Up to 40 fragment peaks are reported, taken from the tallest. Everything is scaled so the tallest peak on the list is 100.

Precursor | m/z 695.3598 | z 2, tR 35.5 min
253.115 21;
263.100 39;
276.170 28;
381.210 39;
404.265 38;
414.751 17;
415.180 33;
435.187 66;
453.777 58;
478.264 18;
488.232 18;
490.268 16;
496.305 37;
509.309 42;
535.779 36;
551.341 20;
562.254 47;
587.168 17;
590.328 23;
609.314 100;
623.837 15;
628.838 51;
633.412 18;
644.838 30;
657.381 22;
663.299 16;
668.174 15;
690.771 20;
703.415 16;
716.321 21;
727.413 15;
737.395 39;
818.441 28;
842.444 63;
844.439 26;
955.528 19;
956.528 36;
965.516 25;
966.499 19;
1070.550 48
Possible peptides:
1. TAFDLDAFKKFS (99%)
Modified residues: none; Bonds covered: 9 of 11; Protein: 2-oxoglutarate dehydrogenase complex component E1 (Ogdh, Q60597); Neutral mass: 1388.705 Da; Order not shown by the fragments: A7-F8, F11-S12
Interpreted peaks: 253.115 y2, 381.210 y3, 509.309 y4, 727.413 y6, 842.444 y7, 955.528 y8, 478.264 y8++, 1070.550 y9, 535.779 y9++, 609.314 y10++, 644.838 y11++, 435.187 b4, 663.299 b6, 716.321 b7-H2O, 263.100 internal FD, 276.170 internal FK, 404.265 internal FKK, 415.180 internal DLDA

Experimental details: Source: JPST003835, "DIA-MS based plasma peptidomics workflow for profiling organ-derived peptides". Sample origin: Mus musculus. Recorded for this sample: material: cerebellum; extract: endogenous peptide extract. Which protease was used? None; the peptides were measured undigested. The spectra were recorded on timsTOF HT.